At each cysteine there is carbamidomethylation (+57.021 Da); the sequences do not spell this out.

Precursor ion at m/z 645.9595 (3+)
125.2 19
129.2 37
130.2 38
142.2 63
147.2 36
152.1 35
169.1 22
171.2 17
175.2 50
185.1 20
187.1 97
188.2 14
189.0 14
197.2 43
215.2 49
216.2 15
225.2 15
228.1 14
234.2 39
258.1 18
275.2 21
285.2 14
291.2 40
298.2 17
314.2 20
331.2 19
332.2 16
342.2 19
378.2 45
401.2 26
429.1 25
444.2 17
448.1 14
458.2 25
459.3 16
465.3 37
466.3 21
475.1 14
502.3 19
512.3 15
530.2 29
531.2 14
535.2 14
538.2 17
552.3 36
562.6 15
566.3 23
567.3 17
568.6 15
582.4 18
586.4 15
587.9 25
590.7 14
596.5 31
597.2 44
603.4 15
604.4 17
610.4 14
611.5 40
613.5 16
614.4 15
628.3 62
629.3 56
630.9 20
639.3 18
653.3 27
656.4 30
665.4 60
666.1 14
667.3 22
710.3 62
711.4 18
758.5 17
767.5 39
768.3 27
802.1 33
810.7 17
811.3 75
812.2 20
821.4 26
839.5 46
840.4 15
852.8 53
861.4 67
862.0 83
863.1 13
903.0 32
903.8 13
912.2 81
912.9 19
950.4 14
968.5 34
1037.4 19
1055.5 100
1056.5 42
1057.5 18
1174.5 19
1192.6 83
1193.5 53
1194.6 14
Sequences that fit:
  LTTSGFHHSEEGTSSSGSK - confident, 99%
Molecular formula: C79H122N24O33 | Monoisotopic mass: 1934.8606 Da | Bonds covered: 16 of 18 | Protein: Centrosomal protein of 170 kDa (CEP170, Q5SW79) | Location: 563-581 | Organism: Homo sapiens | Measured neutral mass: 1934.857 Da | Cleavage: one end was not made by the enzyme
Peaks accounted for: {"y11": 1055.5, "a2": 187.1, "y12": 1192.6, "y18²⁺": 912.2, "y16²⁺": 811.3, "y17²⁺": 861.4, "y8": 710.3, "y13²⁺": 665.4, "y12 isotope": 1193.5, "b2": 215.2, "y9": 839.5, "y4": 378.2, "y12²⁺ or b18³⁺": 597.2, "b2-H2O": 197.2, "y11 isotope": 1056.5, "y3": 291.2, "y2": 234.2, "y15²⁺": 767.5, "y5": 465.3, "y1": 147.2, "y6": 552.3, "b9 or y10": 968.5, "y7": 653.3, "y8 isotope": 711.4, "b3-H2O": 298.2, "y9 isotope": 840.4, "b9-H2O or y10-H2O": 950.4}

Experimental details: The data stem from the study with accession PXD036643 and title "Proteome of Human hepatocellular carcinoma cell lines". The biological material was derived from Homo sapiens. Recorded for this sample: run type: fraction series; strain: HCCLM3; material: cultured cells; health: hepatocellular carcinoma; medium: DMEM with 10% fetal bovine serum; extract: whole-cell lysate tryptic peptides, high-pH reversed-phase fractionated; fraction: 2. The protease used was trypsin. MS2 spectra: HCD, acquired on Q Exactive HF. The fragment scans are low resolution (about ±0.5 m/z).